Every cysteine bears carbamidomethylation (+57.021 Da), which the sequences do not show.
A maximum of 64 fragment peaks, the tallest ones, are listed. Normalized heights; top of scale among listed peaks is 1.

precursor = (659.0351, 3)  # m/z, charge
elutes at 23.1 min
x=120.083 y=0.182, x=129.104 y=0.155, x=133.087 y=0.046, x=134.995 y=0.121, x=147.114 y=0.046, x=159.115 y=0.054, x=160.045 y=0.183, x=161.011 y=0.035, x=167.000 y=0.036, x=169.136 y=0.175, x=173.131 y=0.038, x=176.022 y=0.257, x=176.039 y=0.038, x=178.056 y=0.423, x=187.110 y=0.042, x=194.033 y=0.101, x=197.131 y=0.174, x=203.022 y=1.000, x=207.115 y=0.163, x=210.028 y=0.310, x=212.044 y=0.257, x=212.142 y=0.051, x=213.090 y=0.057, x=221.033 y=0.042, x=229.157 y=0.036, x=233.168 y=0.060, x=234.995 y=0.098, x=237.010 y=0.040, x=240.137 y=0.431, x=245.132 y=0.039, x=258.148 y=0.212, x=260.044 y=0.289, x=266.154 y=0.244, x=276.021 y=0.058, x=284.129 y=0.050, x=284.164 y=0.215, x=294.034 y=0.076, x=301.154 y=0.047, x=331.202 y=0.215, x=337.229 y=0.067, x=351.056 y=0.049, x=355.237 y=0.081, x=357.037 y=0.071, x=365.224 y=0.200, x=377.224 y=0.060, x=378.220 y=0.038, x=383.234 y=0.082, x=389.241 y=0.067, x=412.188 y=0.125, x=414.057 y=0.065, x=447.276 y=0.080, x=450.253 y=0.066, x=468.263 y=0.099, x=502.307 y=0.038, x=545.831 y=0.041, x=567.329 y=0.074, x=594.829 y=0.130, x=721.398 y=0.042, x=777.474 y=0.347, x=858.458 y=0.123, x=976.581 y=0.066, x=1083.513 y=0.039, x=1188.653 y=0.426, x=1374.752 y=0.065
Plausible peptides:
- GSIFPVSVPDAQPIVHPSK | 0.90
Precursor error: +13.2 ppm; Bonds covered: 9 of 18; Organism: Mus musculus; Neutral mass: 1974.083 Da
Identified fragments: 120.083 (Imm-F), 129.104 (y1-18), 147.114 (y1), 240.137 (b3-18), 258.148 (b3), 284.129 (PDA internal), 284.164 (y5^2), 331.202 (y3), 383.234 (PVSV internal), 389.241 (y7^2), 412.188 (PDAQ internal), 447.276 (PIVH internal), 450.253 (y4-18), 468.263 (y4), 567.329 (y5), 594.829 (y11^2), 777.474 (y7), 976.581 (y9), 1188.653 (y11), 1374.752 (y13)

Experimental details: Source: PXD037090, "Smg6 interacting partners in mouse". Origin (species): Mus musculus. Conditions of this sample: material: testis lysate; treatment: immunoprecipitation with anti-SMG7. Proteins were proteolysed with trypsin. Instrument = LTQ Orbitrap Elite; fragmentation = HCD.